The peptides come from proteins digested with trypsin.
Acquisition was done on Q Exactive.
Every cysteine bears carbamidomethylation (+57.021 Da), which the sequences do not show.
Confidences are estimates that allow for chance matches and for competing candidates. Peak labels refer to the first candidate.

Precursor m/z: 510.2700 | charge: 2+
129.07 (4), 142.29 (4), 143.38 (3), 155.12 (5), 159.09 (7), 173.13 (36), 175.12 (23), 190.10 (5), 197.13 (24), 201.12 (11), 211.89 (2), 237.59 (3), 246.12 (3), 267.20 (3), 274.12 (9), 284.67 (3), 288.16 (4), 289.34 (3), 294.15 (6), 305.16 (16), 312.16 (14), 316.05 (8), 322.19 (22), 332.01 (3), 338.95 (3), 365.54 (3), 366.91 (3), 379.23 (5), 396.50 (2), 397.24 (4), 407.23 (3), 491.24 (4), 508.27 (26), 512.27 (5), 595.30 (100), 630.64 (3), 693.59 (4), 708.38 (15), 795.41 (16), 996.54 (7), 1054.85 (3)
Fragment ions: 175.12 -> y1, 322.19 -> y2, 508.27 -> y3, 595.30 -> y4, 708.38 -> y5, 795.41 -> y6, 312.16 -> b3, 512.27 -> b5, 305.16 -> y2-NH3, 491.24 -> y3-NH3, 294.15 -> b3-H2O, 407.23 -> b4-H2O, 197.13 -> a2, 173.13 -> internal IS-CO, 201.12 -> internal IS, 246.12 -> internal SW-CO, 274.12 -> internal SW, 288.16 -> internal SLS, 159.09 -> W immonium
Putative IDs: {"[Gln->pyro-Glu]-QISLSWFR": "very strong, 99%"}
Calculated monoisotopic mass: 1018.5236 Da | Precursor error: +1.8 ppm | Share of listed intensity explained: 81% | Bonds covered: 6 of 7 | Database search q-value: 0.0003